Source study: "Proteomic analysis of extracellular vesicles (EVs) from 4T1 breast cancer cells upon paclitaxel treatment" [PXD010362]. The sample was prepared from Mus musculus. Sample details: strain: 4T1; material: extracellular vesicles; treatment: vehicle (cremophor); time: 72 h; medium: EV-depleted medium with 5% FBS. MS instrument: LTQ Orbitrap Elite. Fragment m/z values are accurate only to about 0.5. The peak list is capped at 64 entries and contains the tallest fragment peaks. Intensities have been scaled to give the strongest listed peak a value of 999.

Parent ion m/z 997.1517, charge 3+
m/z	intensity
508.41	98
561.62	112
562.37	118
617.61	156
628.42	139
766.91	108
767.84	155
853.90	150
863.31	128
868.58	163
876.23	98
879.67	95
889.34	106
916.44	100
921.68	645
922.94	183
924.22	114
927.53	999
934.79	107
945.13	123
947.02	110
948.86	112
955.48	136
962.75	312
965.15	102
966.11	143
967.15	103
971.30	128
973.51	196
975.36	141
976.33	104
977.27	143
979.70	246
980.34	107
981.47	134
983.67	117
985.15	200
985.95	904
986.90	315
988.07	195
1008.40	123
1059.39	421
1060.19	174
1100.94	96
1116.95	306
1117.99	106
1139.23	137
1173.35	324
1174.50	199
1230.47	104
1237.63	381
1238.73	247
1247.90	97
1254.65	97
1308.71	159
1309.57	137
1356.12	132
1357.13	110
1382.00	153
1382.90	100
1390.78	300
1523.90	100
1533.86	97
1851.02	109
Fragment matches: no assignments
What it could be: no peptide assigned
Precursor neutral mass: 2988.433 Da